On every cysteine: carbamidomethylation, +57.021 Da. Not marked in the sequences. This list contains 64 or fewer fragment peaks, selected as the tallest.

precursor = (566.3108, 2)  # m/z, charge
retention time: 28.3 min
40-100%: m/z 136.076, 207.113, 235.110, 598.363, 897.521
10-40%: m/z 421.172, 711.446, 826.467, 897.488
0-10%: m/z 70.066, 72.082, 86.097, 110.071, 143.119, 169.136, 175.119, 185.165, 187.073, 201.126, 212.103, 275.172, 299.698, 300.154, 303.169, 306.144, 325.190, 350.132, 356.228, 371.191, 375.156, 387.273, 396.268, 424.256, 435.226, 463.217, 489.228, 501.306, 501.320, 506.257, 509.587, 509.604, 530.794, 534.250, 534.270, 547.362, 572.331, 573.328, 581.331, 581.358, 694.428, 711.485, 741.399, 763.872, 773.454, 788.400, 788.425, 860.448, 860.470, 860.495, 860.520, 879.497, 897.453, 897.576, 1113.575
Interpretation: AYADIPNLVR
Confidence: 99%
Share of listed intensity explained: 81%; Backbone bonds with an ion: 8 of 9; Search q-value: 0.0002; Protein: S-adenosylmethionine synthase (metK, A0ABN8V6U5); Protein positions: 61-70; Species: Streptomyces globisporus
Annotated peaks:
immonium P 70.066
immonium V 72.082
immonium L/I 86.097
immonium Y 136.076
y1 175.119
internal-AD 187.073
a2 207.113
internal-PN 212.103
b2 235.110
internal-ADI 300.154
b3 306.144
internal-IPN 325.190
internal-YAD 350.132
y6^2 356.228
y3 387.273
b4 421.172
internal-PNLV 424.256
internal-YADI 463.217
y4 501.320
y9^2 530.794
b5 534.250
y5-17 581.331
y5 598.363
y6-17 694.428
y6 711.446
y7 826.467
y8-18 879.497
y8 897.521

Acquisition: The sample analysed here came from Streptomyces globisporus. Sample conditions: material: mycelium; setting: rhizosphere isolate of wild medicinal plants; medium: ISP-4 broth; time: 3 days growth; extract: intracellular proteins, tryptic digest. Proteins were subjected to digestion with trypsin. Source instrument: TripleTOF 5600.